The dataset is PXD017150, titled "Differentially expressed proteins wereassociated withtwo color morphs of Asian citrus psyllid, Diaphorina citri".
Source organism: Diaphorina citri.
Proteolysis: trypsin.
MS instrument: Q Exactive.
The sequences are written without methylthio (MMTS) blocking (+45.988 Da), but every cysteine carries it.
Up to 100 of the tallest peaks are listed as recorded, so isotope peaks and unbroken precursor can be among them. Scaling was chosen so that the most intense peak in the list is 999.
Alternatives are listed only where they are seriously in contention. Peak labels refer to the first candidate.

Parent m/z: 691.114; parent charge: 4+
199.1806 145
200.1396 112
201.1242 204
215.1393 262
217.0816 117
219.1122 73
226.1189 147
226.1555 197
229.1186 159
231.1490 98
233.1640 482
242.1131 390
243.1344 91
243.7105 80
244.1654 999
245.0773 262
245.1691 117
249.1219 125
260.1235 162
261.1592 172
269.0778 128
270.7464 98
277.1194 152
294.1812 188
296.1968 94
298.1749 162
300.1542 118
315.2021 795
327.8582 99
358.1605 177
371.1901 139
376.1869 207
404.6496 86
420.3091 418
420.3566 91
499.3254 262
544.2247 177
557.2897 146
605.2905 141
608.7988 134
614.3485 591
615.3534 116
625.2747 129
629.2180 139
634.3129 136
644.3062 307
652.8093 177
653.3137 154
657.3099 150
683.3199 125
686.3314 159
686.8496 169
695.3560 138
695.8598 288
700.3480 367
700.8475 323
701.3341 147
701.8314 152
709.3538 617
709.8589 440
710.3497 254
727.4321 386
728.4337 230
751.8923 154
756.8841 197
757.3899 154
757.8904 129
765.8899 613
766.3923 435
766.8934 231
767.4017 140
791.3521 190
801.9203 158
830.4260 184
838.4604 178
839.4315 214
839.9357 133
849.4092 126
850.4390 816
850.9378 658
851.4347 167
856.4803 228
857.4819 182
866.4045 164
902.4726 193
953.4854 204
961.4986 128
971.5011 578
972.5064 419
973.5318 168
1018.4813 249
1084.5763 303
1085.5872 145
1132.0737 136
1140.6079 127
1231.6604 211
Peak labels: 244.17 [y2], 315.20 [y3], 499.33 [y5], 614.35 [y6], 727.43 [y7], 856.48 [y8], 971.50 [y9], 1084.58 [y10], 1231.66 [y11], 200.14 [b2], 605.29 [b5], 791.35 [b7], 652.81 [b12 2+], 709.35 [b13 2+], 765.89 [b14 2+], 839.43 [b15 2+], 953.49 [b17 2+], 1132.07 [b20 2+], 226.16 [y2-H2O], 298.17 [y3-NH3], 838.46 [y8-H2O], 644.31 [b12-NH3 2+], 700.35 [b13-H2O 2+], 756.88 [b14-H2O 2+], 830.43 [b15-H2O 2+], 686.85 [precursor-NH3 4+], 201.12 [internal-SI], 215.14 [internal-EL-CO], 217.08 [internal-DE-CO], 219.11 [internal-AF], 229.12 [internal-ID], 233.16 [internal-IF-CO], 243.13 [internal-EL], 245.08 [internal-DE], 249.12 [internal-FE-CO], 261.16 [internal-IF], 277.12 [internal-FE], 300.15 [internal-LDA], 358.16 [internal-IDE], 371.19 [internal-DAIA], 376.19 [internal-FID], 245.17 [y2 iso1], 615.35 [y6 iso1], 653.31 [b12 2+ iso1], 700.85 [b13-H2O 2+ iso1], 709.86 [b13 2+ iso1], 728.43 [y7 iso1], 757.39 [b14-H2O 2+ iso1], 757.89 [b14-H2O 2+ iso2], 766.39 [b14 2+ iso1], 766.89 [b14 2+ iso2], 767.40 [b14 2+ iso3], 839.94 [b15 2+ iso1], 857.48 [y8 iso1], 972.51 [y9 iso1], 1085.59 [y10 iso1]
Best hit: KAFEEADKNSPSIIFIDELDAIAPK
Reliability: almost certain
Modified residues: none
Formula: C125H197N29O41
Matched intensity: 66%
Measured neutral mass: 2760.427 Da